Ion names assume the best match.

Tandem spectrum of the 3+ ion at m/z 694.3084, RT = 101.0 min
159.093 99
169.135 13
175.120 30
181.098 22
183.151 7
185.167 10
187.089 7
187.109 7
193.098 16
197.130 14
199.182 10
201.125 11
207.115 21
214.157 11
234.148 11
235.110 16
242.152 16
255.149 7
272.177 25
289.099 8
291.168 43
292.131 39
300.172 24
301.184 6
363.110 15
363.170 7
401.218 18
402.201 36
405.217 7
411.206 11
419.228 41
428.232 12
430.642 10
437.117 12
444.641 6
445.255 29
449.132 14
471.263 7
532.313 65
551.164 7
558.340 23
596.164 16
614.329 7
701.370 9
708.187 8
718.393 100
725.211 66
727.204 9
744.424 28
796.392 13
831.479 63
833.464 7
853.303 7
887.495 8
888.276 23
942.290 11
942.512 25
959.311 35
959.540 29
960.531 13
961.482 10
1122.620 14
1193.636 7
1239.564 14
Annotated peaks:
234.15  y2 +SK
291.17  y3 +G
419.23  y4 +Q
532.31  y5 +L
718.39  y6 +W
831.48  y7 +L
959.54  y8 +Q
1193.64  y10 +AY
289.10  b2 +(carb)-MN
449.13  b3 +C(cam)
596.16  b4 +M(ox)
725.21  b5 +E
888.28  b6 +Y
959.31  b7 +A
401.22  y4-H2O
402.20  y4-NH3
701.37  y6-NH3
942.51  y8-NH3
471.26  y8-H2O(2+)
708.19  b5-NH3
942.29  b7-NH3
207.12  internal YA-CO
214.16  internal QL-CO
235.11  internal YA
242.15  internal QL
272.18  internal LW-CO
292.13  internal YQ
300.17  internal LW
363.17  internal AYQ
405.22  internal YQL
428.23  internal QLW
437.12  internal C(cam)M(ox)E
551.16  internal NC(cam)M(ox)E
159.09  imm. W
Possible sequences: {"(carb)-MNC(cam)M(ox)EYAYQLWLQGSK": "80%", "anything else": "20%"}
Measured neutral mass: 2079.903 Da

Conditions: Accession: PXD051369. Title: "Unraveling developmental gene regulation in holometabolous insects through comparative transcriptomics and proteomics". The sample derives from Bombyx mori. Conditions of this sample: material: whole animal; time: egg, freshly laid (white); stage: egg. Enzymatic digestion was performed using trypsin. Instrument: Orbitrap Exploris 480, HCD.